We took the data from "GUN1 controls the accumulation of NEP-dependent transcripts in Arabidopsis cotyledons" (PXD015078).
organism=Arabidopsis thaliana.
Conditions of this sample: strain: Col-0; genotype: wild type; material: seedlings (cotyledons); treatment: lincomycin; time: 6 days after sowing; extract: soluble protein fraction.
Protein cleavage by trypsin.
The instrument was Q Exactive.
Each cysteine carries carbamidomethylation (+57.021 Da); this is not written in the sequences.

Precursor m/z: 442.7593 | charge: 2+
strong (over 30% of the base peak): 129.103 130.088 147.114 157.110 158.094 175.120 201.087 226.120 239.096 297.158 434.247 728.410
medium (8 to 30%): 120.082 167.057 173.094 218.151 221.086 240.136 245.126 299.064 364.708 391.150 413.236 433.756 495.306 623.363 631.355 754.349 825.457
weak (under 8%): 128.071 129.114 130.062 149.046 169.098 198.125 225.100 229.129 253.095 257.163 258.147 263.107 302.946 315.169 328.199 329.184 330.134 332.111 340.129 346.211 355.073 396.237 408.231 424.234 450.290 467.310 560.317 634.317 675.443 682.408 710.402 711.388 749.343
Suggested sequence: RPAAVQSR - high
PTMs: none
Error: +5.9 ppm
Explained intensity: 41%
Bonds covered: 7 of 7
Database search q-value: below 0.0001
Explained peaks: 129.11: a1; 157.11: y1-H2O; 158.09: y1-NH3; 175.12: y1; 240.14: int(PAA); 245.13: y2-NH3; 297.16: int(VQS-H2O); 315.17: int(VQS); 364.71: y7 2+; 396.24: b4; 433.76: precursor-H2O 2+; 434.25: precursor-NH3 2+; 467.31: a5; 495.31: b5; 560.32: y5; 623.36: b6; 631.36: y6; 710.40: b7; 711.39: y7-NH3; 728.41: y7